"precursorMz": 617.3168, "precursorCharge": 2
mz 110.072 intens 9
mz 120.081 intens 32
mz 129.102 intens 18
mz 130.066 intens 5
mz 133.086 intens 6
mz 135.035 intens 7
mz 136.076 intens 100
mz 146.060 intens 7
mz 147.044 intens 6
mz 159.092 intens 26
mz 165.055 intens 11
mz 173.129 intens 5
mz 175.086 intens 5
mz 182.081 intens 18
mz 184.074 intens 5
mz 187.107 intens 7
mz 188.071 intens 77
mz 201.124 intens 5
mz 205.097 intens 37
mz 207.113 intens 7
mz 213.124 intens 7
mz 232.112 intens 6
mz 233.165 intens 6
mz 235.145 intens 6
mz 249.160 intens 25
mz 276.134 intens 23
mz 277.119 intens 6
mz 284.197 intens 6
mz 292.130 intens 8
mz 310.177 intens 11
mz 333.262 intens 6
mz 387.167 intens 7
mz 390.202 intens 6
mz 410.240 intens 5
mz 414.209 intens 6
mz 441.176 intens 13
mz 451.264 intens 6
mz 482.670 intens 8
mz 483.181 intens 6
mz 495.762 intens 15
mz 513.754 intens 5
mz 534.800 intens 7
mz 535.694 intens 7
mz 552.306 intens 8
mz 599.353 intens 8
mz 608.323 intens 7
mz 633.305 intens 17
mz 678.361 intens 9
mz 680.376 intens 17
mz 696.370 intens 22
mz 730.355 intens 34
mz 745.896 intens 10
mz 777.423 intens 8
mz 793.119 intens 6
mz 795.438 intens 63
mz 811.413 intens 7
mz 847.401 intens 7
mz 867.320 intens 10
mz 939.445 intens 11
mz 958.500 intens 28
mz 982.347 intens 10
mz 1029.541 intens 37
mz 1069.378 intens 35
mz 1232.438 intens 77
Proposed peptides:
- HTLVTSGVYAW (99%)
Modified residues: none
Chemical formula: C58H84N14O16
Precursor mass error: +0.1 ppm
Bond coverage: 5 of 10
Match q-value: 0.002
From protein: Protein-S-isoprenylcysteine O-methyltransferase (ICMT, O60725)
Organism: Homo sapiens
Observed mass: 1232.619 Da
Identified fragments:
- imm H, 110.072
- imm Y, 136.076
- imm W, 159.092
- y1, 205.097
- y2, 276.134
- b4, 451.264
- b7-H2O, 678.361
- b7, 696.370
- b8-H2O, 777.423
- b8, 795.438
- b9, 958.500
- b10, 1029.541

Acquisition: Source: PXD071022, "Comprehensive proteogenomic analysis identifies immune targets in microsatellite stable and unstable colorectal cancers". The material is from Homo sapiens. Sample conditions: material: primary tumor tissue (colon); clinical group: colorectal adenocarcinoma; extract: HLA class I peptides (W6/32 immunoprecipitation). A protease was not used on the sample before the peptides were measured. Spectra were acquired on Orbitrap Ascend.